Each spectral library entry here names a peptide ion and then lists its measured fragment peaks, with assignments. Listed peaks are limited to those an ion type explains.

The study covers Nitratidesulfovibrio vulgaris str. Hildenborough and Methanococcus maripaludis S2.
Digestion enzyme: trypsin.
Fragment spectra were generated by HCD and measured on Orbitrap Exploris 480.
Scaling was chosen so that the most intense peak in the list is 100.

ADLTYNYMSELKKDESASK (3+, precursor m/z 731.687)
129.103	19	y1-H2O
136.076	22	Imm-Y
147.113	8	y1
159.077	13	a2
187.072	24	b2
187.144	11	int. LT-CO
215.139	13	int. LT
234.146	11	y2
250.119	8	int. YN-CO
278.114	15	int. YN
300.156	18	b3
383.194	19	b4-H2O
392.214	11	y4
401.204	19	b4
521.258	11	y5
611.319	9	y11^2
636.287	12	y6
676.841	20	y12^2
758.373	30	y13^2
764.381	19	y7
806.888	8	y14-NH3^2
815.394	59	y14^2
892.471	14	y8
896.929	100	y15^2
938.442	12	y16-H2O^2
947.451	91	y16^2
1003.996	25	y17^2
1061.514	8	y18^2
1134.613	8	y10
1221.636	20	y11
1352.678	12	y12
Estimated confidence: 99%